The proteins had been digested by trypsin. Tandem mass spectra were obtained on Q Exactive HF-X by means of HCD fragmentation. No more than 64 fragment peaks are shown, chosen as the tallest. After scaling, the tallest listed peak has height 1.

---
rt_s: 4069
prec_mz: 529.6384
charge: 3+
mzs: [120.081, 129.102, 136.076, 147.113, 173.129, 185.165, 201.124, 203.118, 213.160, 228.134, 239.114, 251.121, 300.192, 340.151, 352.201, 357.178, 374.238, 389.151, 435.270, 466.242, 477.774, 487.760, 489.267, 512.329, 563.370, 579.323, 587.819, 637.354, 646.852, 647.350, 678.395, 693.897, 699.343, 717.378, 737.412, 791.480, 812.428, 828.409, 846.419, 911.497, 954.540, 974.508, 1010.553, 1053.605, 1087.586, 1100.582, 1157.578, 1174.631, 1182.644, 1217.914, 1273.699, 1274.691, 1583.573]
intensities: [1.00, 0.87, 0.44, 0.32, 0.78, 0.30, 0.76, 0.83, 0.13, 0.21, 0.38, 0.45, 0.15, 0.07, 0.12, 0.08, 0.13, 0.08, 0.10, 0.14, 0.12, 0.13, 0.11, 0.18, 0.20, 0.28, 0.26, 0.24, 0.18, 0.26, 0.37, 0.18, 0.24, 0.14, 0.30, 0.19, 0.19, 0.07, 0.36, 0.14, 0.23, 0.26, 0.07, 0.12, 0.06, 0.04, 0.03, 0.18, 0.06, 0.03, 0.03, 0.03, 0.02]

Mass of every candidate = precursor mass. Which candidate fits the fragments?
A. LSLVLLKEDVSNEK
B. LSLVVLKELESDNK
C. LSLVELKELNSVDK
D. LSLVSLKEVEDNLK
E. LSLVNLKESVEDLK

Result: D, LSLVSLKEVEDNLK. The number of matched b and y ions is 8 for A, 8 for B, 8 for C, 14 for D and 8 for E.

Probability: 99%
Fragment ions: y1-18 = 129.102; a2 = 173.129; b2 = 201.124; y7 = 846.419; y1 = 147.113; y13^2 = 737.412; y8 = 974.508; y10^2 = 587.819; y11^2 = 637.354; y12^2 = 693.897; y10 = 1174.631; SLV internal = 300.192; y6 = 717.378; y8^2 = 487.760; y3 = 374.238; y4 = 489.267; y7-18 = 828.409; y11 = 1273.699